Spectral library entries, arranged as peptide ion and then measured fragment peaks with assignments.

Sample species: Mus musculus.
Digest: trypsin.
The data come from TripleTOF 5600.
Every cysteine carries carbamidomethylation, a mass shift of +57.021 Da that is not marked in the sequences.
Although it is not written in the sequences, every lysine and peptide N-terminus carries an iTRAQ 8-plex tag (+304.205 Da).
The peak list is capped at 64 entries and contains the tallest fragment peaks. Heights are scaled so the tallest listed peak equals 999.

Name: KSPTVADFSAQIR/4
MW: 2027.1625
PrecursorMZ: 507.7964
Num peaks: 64
103.053 173
110.070 999
139.085 188
141.090 342
141.102 142
143.098 413
145.102 418
147.108 381
149.117 146
158.092 209 y1-NH3
159.103 235
160.086 697
161.108 147
162.094 302
163.107 187
171.110 146
175.118 426 y1
200.102 164
201.180 992
203.182 346
205.189 191
219.191 572
221.194 139
235.107 293
271.176 150 y2-NH3
305.208 735
305.223 170
323.220 284
332.123 137
416.266 178 y3
440.276 567
442.269 261
442.273 195
451.316 333
452.280 426
485.317 127
487.297 600 y4
496.264 137
497.829 151
557.294 426
557.300 234 y5-NH3
565.356 164
574.325 766 y5
574.343 514
575.336 150
634.359 200
658.344 139
686.333 132
686.338 353
720.390 218
721.382 430
721.405 528 y6
737.503 449 b1
795.513 172
806.526 288 b2-H2O
824.540 511 b2
836.409 311
836.433 441 y7
907.468 280 y8
977.638 242
1004.625 408 b4-H2O
1022.637 235 b4
1121.720 190 b5
1307.762 227 b7
Probability correct: 99%

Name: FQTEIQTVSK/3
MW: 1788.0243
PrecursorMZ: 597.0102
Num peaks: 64
110.071 167
127.087 250
129.102 116
139.087 136
141.098 239
143.100 198
145.102 212
147.109 270
159.104 147
160.090 409
162.095 229
169.134 400
175.120 393
197.129 283
199.112 109
201.184 618
203.185 297
205.191 192
212.104 225
213.088 102
219.193 399
221.195 240
223.205 129
227.103 280
252.144 103
261.128 140
295.152 198
302.154 109
305.209 341 whole tag
312.182 203
326.173 362
376.247 123
425.262 208
451.306 314
451.323 330 y1
452.276 574 b1
496.285 126
496.301 358
538.341 518 y2
538.362 519
562.343 130
580.331 375 b2
580.355 106
595.368 440
637.417 190 y3
663.368 154 b3-H2O
663.389 194
681.368 112
681.386 133 b3
691.393 117
706.402 167
724.417 187
738.454 170 y4
792.425 126 b4-H2O
810.399 159
810.423 799 b4
821.453 999
821.478 568
821.493 285
923.497 270
923.523 123 b5
950.494 146
1146.625 225
1146.651 136
Probability correct: 99%

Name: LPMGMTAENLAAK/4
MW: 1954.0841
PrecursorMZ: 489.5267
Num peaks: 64
102.057 36
104.053 58 imm M
130.088 32
139.087 51
141.096 131
143.101 68
143.111 42
145.099 90
145.108 51
147.108 132
149.118 43
153.109 121
159.103 49
173.092 55 int TA
189.070 39 int MG
201.094 44
201.108 37
201.185 198
203.184 150
205.190 61
215.085 30
219.194 124
221.191 67
221.200 35
223.202 49
226.088 45
229.100 51 int PM
244.093 36 int EN
272.108 75 int GMT-H2O
286.123 151 int PMG
290.117 31 int GMT
294.146 30
304.167 32
304.230 95
305.212 183 whole tag
315.132 39
390.295 103 a1
390.310 58
417.167 41
417.296 39
418.294 999 b1
433.270 80
451.319 446 y1
500.195 66
522.329 29
522.355 347 y2
533.284 41
571.236 36
580.348 41
581.349 42
593.390 106 y3
593.412 61
646.395 95 b3
700.279 31
703.409 80 b4
703.429 75
718.284 36
718.306 35
832.322 35
832.352 46
834.437 49 b5
834.481 33
917.489 66 b6-H2O
1135.575 30 b8
Probability correct: 99%

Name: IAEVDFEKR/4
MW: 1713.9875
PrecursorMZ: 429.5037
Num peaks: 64
102.055 177 imm E
110.069 99
112.088 87 imm R-NH3
136.081 153
139.088 110
141.096 365
143.102 382
145.102 504
147.108 322
155.082 149
158.089 242
159.103 143
159.110 99
160.089 413
161.109 138
162.094 253
163.111 172
166.102 89
171.060 115
172.124 149
173.090 270
175.117 385 y1
175.129 161
183.114 228
188.110 88
188.153 183
201.087 149
201.181 613
203.184 270
205.192 104
216.125 408
219.194 245
221.198 104
235.107 265
285.216 85
303.206 104
304.220 364
305.209 899
305.211 365 whole tag
347.255 100
390.296 166 a1
418.295 999 b1
420.248 115
461.315 88
489.259 83
489.326 347 b2
489.344 293
498.348 235
499.795 149
507.263 215
549.318 260 y6++
590.389 88 a3
604.839 100 y7-H2O++
618.387 164 b3
619.370 98
677.337 84
736.465 101 y3
793.420 98
857.555 88
883.517 297 y4
993.504 93
993.532 107
998.547 220 y5
1226.673 186 y7
Probability correct: 99%

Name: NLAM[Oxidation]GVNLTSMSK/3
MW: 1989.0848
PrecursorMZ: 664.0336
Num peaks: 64
129.103 153 int GV-CO
139.087 105
141.096 89
143.080 92
143.103 199
145.107 137
147.109 151
149.117 71
157.097 82 int GV
160.089 133
200.143 106
201.184 424
203.184 260
205.067 140
205.191 154
211.110 81
219.195 297
221.193 164
228.140 78
284.164 81
304.134 78 int M[Oxidation]GV
305.210 174 whole tag
320.171 78
391.251 91
418.175 74 int M[Oxidation]GVN
419.253 999 b1
420.240 102
451.318 505 y1
504.342 341 a2
532.307 107
532.339 916 b2
533.352 124
538.328 183
538.349 521 y2
603.374 903 b3
603.391 359
669.386 233 y3
686.404 160
686.429 85
743.418 256
743.442 187
750.397 339
750.411 204 b4
750.427 116
750.447 72
756.389 123
756.420 631 y4
807.404 216
807.433 644 b5
807.439 98
814.498 107
814.523 127
857.452 144
857.476 231 y5
878.517 98
906.482 229
906.514 147
956.544 154 b7-CH4SO
956.563 85
1020.538 397 b7
1020.580 112
1021.568 92
1084.582 78 y7
1133.627 203 b8
Probability correct: 99%